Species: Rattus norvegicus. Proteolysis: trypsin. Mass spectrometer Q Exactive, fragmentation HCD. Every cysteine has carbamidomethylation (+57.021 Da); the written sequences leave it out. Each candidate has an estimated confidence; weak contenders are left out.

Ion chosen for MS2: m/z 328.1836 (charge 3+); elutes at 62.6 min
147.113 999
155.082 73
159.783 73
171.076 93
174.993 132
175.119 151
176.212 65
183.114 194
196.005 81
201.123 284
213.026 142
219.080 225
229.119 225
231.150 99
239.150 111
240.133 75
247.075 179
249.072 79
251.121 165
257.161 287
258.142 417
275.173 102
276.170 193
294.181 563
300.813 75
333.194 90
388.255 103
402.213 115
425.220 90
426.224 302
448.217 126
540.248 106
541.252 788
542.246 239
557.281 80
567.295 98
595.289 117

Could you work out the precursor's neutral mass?
981.529 Da. Working: subtract the proton mass 1.00728 from the m/z, then multiply by 3.

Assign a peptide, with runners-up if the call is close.
1) KFGDFIQK [secure]

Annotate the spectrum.
y1 147.11, y2 275.17, y3 388.26, b2 276.17, b3 333.19, b4 448.22, b5 595.29, y2-H2O 257.16, y2-NH3 258.14, a5 567.30

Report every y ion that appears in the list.
y1, y2 and y3.

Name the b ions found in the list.
b2, b3, b4 and b5.

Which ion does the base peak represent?
Assignment for m/z 147.113: y1, i.e. the last residue (K), charge 1+.